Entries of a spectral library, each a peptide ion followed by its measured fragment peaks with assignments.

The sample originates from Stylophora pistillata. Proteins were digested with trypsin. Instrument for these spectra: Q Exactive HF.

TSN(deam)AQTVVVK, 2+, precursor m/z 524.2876
101.071 13 [imm(Q)]
102.055 5
112.076 4
112.087 12
115.087 6
116.071 20
117.066 4
120.081 18
129.066 7
129.102 39 [y1-18]
130.086 19 [y1-17]
136.075 9
143.081 21
145.060 11
147.113 45 [y1]
157.061 5
157.084 8
157.133 6
158.092 6
159.076 9 [int N(deam)A-28]
161.092 100 [a2]
171.076 18 [b2-18]
171.112 5
173.092 5
173.128 18 [int TV-28]
175.071 5 [int SN(deam)-28]
175.119 34
183.113 6 [int TV-18]
183.149 6
185.079 9
185.092 5
187.071 5 [int N(deam)A]
187.107 4
187.144 7
189.087 63 [b2]
197.128 4
200.103 6 [int AQ]
201.098 5
201.123 15 [int TV]
203.066 10 [int SN(deam)]
213.169 4
213.180 5
215.048 4
215.138 6
216.098 6
217.081 4
228.170 6 [y2-18]
230.113 6 [int QT]
246.156 5
246.181 35 [y2]
272.172 7
274.103 6 [int SN(deam)A]
286.103 36 [b3-18]
286.139 5
288.202 5
300.191 12 [int TVV]
301.912 6
304.113 25 [b3]
311.170 5 [int QTV-18]
315.129 7 [int N(deam)AQ]
329.180 6 [int QTV]
345.249 31 [y3]
357.212 6
375.149 8 [b4]
398.166 7
410.237 5
411.223 5
416.176 11 [int N(deam)AQT]
423.110 4
428.250 6 [int QTVV]
431.259 4
432.028 6
441.107 5
444.316 13 [y4]
470.270 5
480.227 4
485.197 8 [b5-18]
489.526 5
493.268 6
497.232 22
503.209 4 [b5]
515.246 12
545.365 36 [y5]
560.307 4
584.266 7
588.222 6
596.302 9
614.312 16
655.411 7 [y6-18]
656.395 14 [y6-17]
673.423 28 [y6]
678.276 4
713.383 4
744.460 44 [y7]
816.442 12
842.466 5 [y8-17]
847.450 8
859.487 80 [y8]
928.504 6 [y9-18]
946.517 25 [y9]
Estimated probability: 0.99